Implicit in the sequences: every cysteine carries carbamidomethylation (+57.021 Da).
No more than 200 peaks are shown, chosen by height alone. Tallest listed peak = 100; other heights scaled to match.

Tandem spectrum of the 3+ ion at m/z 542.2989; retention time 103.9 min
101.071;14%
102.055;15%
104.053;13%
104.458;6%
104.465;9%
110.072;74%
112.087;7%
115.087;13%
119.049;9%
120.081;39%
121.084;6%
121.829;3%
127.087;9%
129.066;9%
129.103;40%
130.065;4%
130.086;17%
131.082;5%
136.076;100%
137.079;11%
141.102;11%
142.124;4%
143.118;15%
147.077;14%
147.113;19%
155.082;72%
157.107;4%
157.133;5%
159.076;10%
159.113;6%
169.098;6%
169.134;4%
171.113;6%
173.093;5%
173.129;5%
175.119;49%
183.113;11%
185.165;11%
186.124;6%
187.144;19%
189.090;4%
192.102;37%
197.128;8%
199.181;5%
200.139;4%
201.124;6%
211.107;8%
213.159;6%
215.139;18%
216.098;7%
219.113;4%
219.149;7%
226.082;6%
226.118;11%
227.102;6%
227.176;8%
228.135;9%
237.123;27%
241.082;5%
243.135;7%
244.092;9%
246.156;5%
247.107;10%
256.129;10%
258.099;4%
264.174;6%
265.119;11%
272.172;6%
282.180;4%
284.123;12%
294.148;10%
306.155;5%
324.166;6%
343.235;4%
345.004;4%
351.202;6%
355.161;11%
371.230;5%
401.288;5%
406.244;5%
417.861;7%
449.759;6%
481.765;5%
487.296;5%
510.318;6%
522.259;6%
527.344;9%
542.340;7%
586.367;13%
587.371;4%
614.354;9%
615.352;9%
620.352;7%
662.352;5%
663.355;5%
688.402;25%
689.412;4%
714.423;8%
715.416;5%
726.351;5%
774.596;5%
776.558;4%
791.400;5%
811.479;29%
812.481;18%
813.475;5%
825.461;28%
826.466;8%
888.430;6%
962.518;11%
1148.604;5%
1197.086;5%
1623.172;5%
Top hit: YTIVSVHHGTELLR
Probability: 0.99
Alternative assignments: none
Molecular formula: C73H117N21O21
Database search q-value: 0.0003
Precursor neutral mass: 1623.875 Da
Annotation:
* 102.055 = immonium E
* 110.072 = immonium H
* 112.087 = immonium R-NH3
* 136.076 = immonium Y
* 137.079 = immonium Y isotope
* 157.107 = y1-H2O+
* 175.119 = y1+
* 237.123 = a2+
* 247.107 = b2-H2O+
* 265.119 = b2+
* 306.155 = int(SVH-H2O)
* 324.166 = int(SVH)
* 401.288 = y3+
* 481.765 = y8++
* 614.354 = y5-NH3+
* 688.402 = y6+
* 825.461 = y7+
* 826.466 = y7+ isotope
* 962.518 = y8+

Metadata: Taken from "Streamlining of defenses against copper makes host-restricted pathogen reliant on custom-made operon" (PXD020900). The sample material stems from Bordetella bronchiseptica. Experimental condition: material: cells; medium: Stainer-Scholte medium. Protease for the digest: trypsin. Instrument of acquisition: Q Exactive.